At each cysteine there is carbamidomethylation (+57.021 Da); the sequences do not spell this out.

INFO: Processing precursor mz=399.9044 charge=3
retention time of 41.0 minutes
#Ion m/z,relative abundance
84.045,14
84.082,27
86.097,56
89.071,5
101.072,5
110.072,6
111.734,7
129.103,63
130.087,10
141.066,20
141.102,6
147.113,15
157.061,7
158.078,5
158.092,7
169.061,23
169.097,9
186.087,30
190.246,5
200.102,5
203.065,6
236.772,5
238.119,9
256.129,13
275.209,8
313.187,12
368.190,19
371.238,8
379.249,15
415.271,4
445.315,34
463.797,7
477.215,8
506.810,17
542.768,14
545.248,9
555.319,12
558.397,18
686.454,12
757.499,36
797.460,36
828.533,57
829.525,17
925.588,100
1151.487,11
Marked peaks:
84.045,immonium Q-NH3
84.082,immonium K-NH3
86.097,immonium L/I
101.072,immonium Q
129.103,y1-H2O
130.087,y1-NH3
141.102,int PA-CO
147.113,y1
158.092,a2
169.061,b2-NH3
169.097,int PA
186.087,b2
200.102,int AQ
238.119,int SPA-H2O
256.129,int SPA
275.209,y2
313.187,int AQI
368.190,int PAAQ
379.249,y7²⁺
445.315,y4
506.810,y10²⁺
555.319,y11-NH3²⁺
558.397,y5
686.454,y6
757.499,y7
828.533,y8
925.588,y9
Assignment: ANSPAAQIGLKK - very strong, 99%
Formula: C52H92N16O16 | Calculated mass: 1196.6877 Da | Mass error: +3.0 ppm | Bonds covered: 9 of 11 | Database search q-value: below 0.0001 | Observed mass: 1196.691 Da

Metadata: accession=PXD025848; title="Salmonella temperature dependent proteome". The sample analysed here came from Salmonella enterica subsp. enterica serovar Typhimurium str. 14028S. Digestion: trypsin. Instrument: Q Exactive.